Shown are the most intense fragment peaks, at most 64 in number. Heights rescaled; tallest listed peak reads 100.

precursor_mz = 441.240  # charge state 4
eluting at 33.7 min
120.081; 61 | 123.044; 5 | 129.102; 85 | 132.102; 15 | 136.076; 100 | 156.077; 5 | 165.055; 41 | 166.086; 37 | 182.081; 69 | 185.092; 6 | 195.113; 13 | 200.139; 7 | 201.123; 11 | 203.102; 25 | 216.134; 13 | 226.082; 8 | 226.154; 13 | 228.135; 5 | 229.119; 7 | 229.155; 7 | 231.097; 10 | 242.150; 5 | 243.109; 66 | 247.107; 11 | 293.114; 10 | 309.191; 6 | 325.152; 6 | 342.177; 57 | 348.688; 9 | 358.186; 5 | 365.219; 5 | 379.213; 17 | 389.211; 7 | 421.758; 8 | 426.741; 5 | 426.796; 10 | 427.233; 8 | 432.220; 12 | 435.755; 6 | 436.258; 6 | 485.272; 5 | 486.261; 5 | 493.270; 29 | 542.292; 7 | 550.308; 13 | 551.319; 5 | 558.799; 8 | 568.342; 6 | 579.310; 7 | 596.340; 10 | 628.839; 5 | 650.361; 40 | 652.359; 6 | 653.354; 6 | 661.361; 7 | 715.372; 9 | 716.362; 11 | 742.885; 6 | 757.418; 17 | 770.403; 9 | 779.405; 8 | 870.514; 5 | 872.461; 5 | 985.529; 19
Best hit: SKAKNLDIDPKLQEY [strong]
Modified residues: none
Formula: C78H128N20O26
Matched intensity: 29%
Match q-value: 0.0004
Neutral mass: 1760.931 Da
Assigned peaks:
* 182.081 = y1
* 389.211 = y6^2
* 216.134 = b2
* 757.418 = b7
* 379.213 = b7^2
* 435.755 = b8^2
* 985.529 = b9
* 493.270 = b9^2
* 293.114 = y2-H2O
* 596.340 = int. PKLQE
* 136.076 = Y immonium
* 436.258 = b8^2 isotope

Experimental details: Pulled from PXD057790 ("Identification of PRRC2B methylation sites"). The sample was prepared from Homo sapiens. enzyme=chymotrypsin. Data were collected with HCD fragmentation on Q Exactive.